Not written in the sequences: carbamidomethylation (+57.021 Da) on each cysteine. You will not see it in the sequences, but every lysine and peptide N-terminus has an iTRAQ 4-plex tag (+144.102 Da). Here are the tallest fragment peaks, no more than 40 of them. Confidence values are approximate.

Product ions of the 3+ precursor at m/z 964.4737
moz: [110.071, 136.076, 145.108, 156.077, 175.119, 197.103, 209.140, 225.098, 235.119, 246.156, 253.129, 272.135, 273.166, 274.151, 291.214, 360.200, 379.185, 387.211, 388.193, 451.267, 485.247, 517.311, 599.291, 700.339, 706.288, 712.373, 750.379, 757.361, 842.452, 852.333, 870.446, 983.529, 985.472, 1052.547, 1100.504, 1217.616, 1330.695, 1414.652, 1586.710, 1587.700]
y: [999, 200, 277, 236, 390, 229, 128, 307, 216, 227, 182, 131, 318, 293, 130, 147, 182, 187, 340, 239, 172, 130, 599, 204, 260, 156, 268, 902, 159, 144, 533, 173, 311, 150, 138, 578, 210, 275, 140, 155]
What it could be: {"ENPSQGLISHVGNGGSIDEVSFYANR": "99%"}
Modifications: only the fixed ones | Formula: C121[13C]3H191N36[15N]O43 | Monoisotopic mass: 2890.3967 Da | Precursor error: +0.9 ppm | Intensity explained: 63% | Cleavages seen: 13 of 25 | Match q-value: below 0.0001 | Species: Mus musculus | Measured neutral mass: 2890.399 Da | Order not shown by the fragments: S4-Q5, S9-N13, G14-I17, E19-V20, S21-Y23, A24-N25
What each peak is: 175.119 = y1, 360.200 = y3, 379.185 = y6 2+, 985.472 = y8, 1100.504 = y9, 1414.652 = y13, 274.151 = b1, 388.193 = b2, 485.247 = b3, 700.339 = b5, 757.361 = b6, 870.446 = b7, 983.529 = b8, 272.135 = y2-NH3, 1052.547 = b9-H2O, 246.156 = a1, 842.452 = a7, 197.103 = internal SH-CO, 225.098 = internal SH, 451.267 = internal LISH, 110.071 = imm(H), 136.076 = imm(Y), 145.108 = tag ion

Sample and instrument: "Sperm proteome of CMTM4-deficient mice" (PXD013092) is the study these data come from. The sample material stems from Mus musculus. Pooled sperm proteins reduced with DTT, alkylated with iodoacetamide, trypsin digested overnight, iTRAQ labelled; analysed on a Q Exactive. Experimental condition: material: sperm; itraq mix: Cmtm4 knockout and wild type. Digestion protease: trypsin. The data come from Q Exactive.